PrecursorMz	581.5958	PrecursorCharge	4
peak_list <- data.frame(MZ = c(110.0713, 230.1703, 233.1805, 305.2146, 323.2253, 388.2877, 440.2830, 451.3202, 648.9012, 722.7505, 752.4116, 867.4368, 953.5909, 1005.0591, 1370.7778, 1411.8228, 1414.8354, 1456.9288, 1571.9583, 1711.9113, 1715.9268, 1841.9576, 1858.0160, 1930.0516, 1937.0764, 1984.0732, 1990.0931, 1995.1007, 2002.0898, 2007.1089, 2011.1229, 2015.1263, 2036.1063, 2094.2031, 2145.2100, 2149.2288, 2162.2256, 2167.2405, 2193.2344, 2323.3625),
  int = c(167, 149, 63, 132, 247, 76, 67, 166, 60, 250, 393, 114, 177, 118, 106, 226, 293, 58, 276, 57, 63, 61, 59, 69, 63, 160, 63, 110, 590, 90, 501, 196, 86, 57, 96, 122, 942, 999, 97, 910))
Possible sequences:
- (+304.21)-K(+304.21)TDAK(+304.21)N(+0.98)GEDK(+304.21) (0.65)
Fragment matches:
y1: 451.32
y4: 752.41
y5: 867.44
y7: 1370.78
b3: 953.59
b5: 1456.93
b6: 1571.96
parent: 2323.36
intact tag: 305.21

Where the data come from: organism=Rattus norvegicus. The sample: material: hippocampus; time: young adult (8 weeks old at start); tmt mix: ethanol gavage and water gavage rats; fraction: 5. Digestion enzyme: trypsin. Spectra were acquired on Q Exactive HF.